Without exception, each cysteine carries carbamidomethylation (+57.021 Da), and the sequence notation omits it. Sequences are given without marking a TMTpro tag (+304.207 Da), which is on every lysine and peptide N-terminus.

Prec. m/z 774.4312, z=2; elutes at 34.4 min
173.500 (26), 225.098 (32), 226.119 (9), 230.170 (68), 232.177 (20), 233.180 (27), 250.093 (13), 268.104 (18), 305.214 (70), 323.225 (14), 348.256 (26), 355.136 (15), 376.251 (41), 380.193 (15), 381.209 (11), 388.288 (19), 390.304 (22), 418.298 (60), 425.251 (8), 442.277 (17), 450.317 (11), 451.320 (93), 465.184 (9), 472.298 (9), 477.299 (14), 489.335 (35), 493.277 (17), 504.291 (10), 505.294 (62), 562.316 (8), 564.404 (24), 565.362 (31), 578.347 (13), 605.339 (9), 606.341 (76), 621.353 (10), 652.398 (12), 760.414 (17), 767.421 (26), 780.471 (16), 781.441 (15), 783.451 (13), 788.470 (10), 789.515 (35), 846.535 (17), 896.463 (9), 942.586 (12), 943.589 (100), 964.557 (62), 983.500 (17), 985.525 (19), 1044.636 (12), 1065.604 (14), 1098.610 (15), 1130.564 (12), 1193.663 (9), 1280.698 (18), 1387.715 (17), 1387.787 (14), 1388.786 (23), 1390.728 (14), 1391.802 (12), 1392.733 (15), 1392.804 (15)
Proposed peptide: LAYESDNK, probability 99%
Molecular formula: C56[13C]14H112N12[15N]4O22
Calculated mass: 1546.8488 Da
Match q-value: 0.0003
Protein: Tetratricopeptide repeat protein 19, mitochondrial (Ttc19, D4A6D7)
Location: 116-123
Neutral mass: 1546.848 Da
Order not shown by the fragments: S5-D6
Fragment annotation: tag ion = 305.21, a1+ = 390.30, b1+ = 418.30, y1+ = 451.32, b2+ = 489.34, y2+ = 565.36, b3+ = 652.40, y4+ = 767.42, b4+ = 781.44, y5+ = 896.46, b6+ = 983.50, y7+ = 1130.56
Probable co-eluting peptide: AETPGPQIK [z=2] - b2+ = 505.29, y2+ = 564.40, b3+ = 606.34, b5+ = 760.41, y4+ = 789.52, y5+ = 846.54, y6+ = 943.59, b7+ = 985.53, y7+ = 1044.64, b8+ = 1098.61

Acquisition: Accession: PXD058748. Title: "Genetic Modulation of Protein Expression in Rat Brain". In terms of species, the sample is from Rattus norvegicus. Protein cleavage by trypsin. Recorded with HCD fragmentation (instrument: Orbitrap Fusion).